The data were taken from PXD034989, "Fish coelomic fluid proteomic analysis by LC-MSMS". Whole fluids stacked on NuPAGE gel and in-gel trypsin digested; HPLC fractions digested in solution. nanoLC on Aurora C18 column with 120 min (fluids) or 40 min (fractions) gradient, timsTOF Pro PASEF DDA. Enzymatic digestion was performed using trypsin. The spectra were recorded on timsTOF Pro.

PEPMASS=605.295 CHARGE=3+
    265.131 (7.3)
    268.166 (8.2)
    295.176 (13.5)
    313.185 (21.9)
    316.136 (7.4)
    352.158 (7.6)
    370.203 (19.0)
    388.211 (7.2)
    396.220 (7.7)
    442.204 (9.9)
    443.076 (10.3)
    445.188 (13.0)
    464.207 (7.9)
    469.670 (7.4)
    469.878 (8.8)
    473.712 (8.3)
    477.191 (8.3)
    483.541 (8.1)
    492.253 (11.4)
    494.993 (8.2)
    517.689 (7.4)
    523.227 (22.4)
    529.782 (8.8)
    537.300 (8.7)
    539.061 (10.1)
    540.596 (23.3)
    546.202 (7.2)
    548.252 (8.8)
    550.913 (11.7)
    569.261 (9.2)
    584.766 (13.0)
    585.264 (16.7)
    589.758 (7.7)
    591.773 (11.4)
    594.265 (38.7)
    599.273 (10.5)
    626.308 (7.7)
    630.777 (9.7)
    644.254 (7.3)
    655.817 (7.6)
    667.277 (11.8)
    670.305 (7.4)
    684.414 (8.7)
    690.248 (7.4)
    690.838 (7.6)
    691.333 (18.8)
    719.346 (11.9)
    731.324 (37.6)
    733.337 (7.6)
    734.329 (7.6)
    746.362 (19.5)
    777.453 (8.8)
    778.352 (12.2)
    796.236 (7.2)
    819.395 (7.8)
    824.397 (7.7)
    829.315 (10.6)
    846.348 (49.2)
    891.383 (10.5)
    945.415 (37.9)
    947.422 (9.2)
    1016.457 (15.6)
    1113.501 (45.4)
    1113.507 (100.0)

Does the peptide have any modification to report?
Yes, namely oxidation on M6 and carbamidomethylation on C14.

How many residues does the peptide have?
16 amino acid residues.

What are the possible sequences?
LQQALM(ox)PAVDHATC(cam)SR (0.99)

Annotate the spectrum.
1113.507 is y10; 846.348 is y7; 594.265 is y5; 945.415 is y8; 731.324 is y6; 523.227 is y4; 313.185 is int QAL; 370.203 is b3; 1016.457 is y9; 778.352 is y14-NH3(2+); 829.315 is y7-NH3; 630.777 is y11(2+); 548.252 is y10-H2O(2+); 537.300 is b5-NH3; 268.166 is int PAV; 464.207 is y8-H2O(2+); 352.158 is int VDH

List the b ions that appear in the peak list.
b3.

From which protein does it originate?
Elastase 3 like (ela3l, A0A6P6KBB2, Carassius auratus), residues 173 to 188 (not unique: other genes encoding it, 1).

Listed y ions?
y4, y5, y6, y7, y8, y9, y10 and y11.